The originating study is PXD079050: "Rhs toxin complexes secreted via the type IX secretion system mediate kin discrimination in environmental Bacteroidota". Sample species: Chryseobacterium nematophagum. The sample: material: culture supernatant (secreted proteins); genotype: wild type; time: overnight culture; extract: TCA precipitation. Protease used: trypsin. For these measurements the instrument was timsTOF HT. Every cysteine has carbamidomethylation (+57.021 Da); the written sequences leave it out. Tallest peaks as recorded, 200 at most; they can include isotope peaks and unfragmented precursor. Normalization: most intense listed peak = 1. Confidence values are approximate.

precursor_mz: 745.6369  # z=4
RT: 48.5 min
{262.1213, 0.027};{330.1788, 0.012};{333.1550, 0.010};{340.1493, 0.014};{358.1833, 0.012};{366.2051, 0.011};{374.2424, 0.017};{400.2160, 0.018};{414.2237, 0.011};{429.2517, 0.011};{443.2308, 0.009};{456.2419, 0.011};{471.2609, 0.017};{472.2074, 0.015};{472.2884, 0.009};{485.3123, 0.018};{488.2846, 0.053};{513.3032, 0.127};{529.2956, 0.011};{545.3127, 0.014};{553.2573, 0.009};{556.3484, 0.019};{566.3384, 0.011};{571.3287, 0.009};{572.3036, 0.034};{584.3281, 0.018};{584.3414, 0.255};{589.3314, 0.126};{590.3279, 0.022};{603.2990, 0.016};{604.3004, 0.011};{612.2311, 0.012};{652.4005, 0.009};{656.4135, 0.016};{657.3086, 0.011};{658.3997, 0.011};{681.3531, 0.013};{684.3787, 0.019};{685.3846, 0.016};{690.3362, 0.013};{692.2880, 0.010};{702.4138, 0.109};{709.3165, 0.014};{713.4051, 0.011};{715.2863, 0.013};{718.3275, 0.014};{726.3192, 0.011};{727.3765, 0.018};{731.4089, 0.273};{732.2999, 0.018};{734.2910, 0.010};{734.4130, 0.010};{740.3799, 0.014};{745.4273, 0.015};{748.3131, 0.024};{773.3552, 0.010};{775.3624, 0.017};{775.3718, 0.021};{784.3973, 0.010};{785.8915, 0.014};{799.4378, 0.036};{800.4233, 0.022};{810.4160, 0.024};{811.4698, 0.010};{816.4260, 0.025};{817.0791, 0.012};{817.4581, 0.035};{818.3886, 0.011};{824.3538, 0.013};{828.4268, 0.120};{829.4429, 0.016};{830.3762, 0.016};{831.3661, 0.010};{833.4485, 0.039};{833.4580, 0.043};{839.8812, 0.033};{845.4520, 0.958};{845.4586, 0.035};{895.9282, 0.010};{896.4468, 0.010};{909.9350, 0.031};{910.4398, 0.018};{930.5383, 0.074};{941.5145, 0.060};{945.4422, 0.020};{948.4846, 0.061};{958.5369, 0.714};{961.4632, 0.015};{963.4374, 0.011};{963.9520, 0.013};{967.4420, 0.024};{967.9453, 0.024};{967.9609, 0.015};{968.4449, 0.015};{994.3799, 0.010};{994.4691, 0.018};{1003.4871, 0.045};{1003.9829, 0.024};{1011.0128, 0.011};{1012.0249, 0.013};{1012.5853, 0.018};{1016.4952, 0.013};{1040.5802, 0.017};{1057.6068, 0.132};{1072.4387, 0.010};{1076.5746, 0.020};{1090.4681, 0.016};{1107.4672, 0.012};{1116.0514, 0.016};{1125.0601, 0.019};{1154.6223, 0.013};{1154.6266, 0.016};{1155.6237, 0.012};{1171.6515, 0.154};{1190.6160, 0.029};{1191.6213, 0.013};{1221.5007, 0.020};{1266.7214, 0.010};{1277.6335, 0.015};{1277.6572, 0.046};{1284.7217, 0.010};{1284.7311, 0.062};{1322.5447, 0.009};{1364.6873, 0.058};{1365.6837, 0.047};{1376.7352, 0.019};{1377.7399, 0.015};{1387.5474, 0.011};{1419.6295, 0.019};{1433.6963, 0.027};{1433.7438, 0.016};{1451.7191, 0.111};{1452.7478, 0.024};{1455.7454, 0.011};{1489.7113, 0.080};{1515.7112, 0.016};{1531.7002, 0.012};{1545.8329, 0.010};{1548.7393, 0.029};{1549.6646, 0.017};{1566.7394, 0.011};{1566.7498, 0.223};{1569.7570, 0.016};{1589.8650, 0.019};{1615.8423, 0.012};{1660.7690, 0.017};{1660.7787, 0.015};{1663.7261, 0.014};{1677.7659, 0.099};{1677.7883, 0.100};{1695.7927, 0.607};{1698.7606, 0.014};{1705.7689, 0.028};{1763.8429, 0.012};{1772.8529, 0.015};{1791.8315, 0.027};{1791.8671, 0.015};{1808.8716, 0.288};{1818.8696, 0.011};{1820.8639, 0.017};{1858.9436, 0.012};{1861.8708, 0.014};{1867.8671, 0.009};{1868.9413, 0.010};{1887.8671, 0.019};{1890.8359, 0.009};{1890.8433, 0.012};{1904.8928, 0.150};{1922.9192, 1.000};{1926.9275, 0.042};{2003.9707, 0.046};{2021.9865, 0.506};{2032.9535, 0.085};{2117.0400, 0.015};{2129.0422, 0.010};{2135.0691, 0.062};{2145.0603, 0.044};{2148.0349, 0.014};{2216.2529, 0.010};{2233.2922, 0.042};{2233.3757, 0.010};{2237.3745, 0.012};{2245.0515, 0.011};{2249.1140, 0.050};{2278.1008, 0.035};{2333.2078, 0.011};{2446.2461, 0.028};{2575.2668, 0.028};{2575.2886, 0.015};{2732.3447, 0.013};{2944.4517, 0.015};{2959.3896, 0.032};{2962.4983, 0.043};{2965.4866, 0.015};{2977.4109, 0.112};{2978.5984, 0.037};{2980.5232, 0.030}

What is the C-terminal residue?
Lysine [K].

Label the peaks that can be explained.
| m/z | ion |
|---|---|
| 262.1213 | int(FN) |
| 330.1788 | int(SNK) |
| 333.1550 | int(AFN) |
| 366.2051 | b7++ |
| 374.2424 | y3+ |
| 400.2160 | b4+ |
| 414.2237 | b8-H2O++ |
| 471.2609 | y4-NH3+ |
| 472.2074 | int(NIQ[+0.9840]D) |
| 485.3123 | a5+ |
| 488.2846 | y4+ |
| 513.3032 | b5+ |
| 556.3484 | a6+ |
| 572.3036 | y5-NH3+ |
| 584.3414 | b6+ |
| 589.3314 | y5+ |
| 702.4138 | y6+ |
| 713.4051 | b7-H2O+ |
| 731.4089 | b7+ |
| 775.3624 | y14-NH3++ |
| 816.4260 | y7-NH3+ |
| 817.4581 | a8+ |
| 828.4268 | b8-NH3+ |
| 833.4580 | y7+ |
| 839.8812 | y15-NH3++ |
| 845.4520 | b8+ |
| 895.9282 | y16-H2O++ |
| 930.5383 | a9+ |
| 941.5145 | b9-NH3+ |
| 948.4846 | y8+ |
| 958.5369 | b9+ |
| 1040.5802 | b10-NH3+ |
| 1057.6068 | b10+ |
| 1076.5746 | y9+ |
| 1116.0514 | y20-H2O++ |
| 1125.0601 | y20++ |
| 1154.6266 | b11-NH3+ |
| 1155.6237 | b11-NH3+ iso1 |
| 1171.6515 | b11+ |
| 1190.6160 | y10+ |
| 1191.6213 | y10+ iso1 |
| 1266.7214 | b12-H2O+ |
| 1277.6572 | y11+ |
| 1284.7311 | b12+ |
| 1364.6873 | y12+ |
| 1365.6837 | y12+ iso1 |
| 1433.6963 | y13-H2O+ |
| 1451.7191 | y13+ |
| 1548.7393 | y14-H2O+ |
| 1566.7498 | y14+ |
| 1615.8423 | b15+ |
| 1677.7659 | y15-H2O+ |
| 1695.7927 | y15+ |
| 1791.8315 | y16-NH3+ |
| 1808.8716 | y16+ |
| 1904.8928 | y17-H2O+ |
| 1922.9192 | y17+ |
| 2003.9707 | y18-H2O+ |
| 2021.9865 | y18+ |
| 2117.0400 | y19-H2O+ |
| 2129.0422 | b20-H2O+ |
| 2135.0691 | y19+ |
| 2249.1140 | y20+ |
| 2278.1008 | b21+ |

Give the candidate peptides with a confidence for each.
KGDVLAFNIVNIQ[+0.9840]DSSSNKDMITNNLK
P(correct): 0.98
Other candidates: none

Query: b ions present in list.
b4, b5, b6, b7, b8, b9, b10, b11, b12, b15 and b21.

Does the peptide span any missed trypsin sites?
Yes, 2; the enzyme did not cut after K1 and K19.

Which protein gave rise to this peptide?
Uncharacterized protein (D1632_15940, A0A3M7LA08), residues 131 to 157.

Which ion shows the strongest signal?
m/z 1922.9192 is due to y17+, that is, the last 17 residues (NIQDSSSNKDMITNNLK), charge 1+.